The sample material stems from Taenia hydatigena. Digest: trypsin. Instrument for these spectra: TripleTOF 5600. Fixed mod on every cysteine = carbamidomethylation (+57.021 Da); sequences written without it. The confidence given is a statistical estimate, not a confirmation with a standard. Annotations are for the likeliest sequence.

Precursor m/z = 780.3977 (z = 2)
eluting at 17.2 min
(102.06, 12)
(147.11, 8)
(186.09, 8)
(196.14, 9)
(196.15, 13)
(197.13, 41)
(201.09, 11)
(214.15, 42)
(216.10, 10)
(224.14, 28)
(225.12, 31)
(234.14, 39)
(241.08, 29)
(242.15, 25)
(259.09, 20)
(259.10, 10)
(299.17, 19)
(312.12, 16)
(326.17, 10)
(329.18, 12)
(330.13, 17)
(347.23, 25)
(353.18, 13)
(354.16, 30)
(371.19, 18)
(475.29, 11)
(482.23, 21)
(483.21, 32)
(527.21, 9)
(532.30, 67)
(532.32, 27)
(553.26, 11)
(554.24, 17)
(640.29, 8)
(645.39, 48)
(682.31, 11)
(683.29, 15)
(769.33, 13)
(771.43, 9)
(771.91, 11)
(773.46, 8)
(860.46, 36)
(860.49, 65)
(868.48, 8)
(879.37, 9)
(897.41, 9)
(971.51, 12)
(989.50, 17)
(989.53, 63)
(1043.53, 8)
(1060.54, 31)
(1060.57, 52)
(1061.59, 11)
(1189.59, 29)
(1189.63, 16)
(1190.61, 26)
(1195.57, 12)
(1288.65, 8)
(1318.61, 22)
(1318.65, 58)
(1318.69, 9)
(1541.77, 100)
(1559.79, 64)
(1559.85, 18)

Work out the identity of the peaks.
{"102.06": "imm E", "147.11": "y1", "201.09": "internal EA", "214.15": "a2", "224.14": "b2-H2O", "225.12": "b2-NH3", "234.14": "y2", "241.08": "internal EE-H2O", "242.15": "b2", "259.09": "internal EE", "299.17": "internal QIG", "312.12": "internal EEA-H2O", "330.13": "internal EEA", "347.23": "y3", "353.18": "b3-H2O", "354.16": "b3-NH3", "371.19": "b3", "475.29": "y4", "482.23": "b4-H2O", "483.21": "b4-NH3", "532.30": "y5", "553.26": "b5-H2O", "554.24": "b5-NH3", "645.39": "y6", "682.31": "b6-H2O", "683.29": "b6-NH3", "769.33": "b7-H2O", "773.46": "y7", "860.49": "y8", "897.41": "b8-H2O", "971.51": "y9-H2O", "989.53": "y9", "1043.53": "y10-NH3", "1060.57": "y10", "1189.59": "y11", "1195.57": "b11-H2O", "1318.65": "y12", "1559.79": "parent"}

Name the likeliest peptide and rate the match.
QLEEAESQIGQLSK
Estimated confidence: firm

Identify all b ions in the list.
b2 and b3.

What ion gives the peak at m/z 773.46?
m/z 773.46 is identified as y7, representing the last 7 residues (QIGQLSK), charge 1+.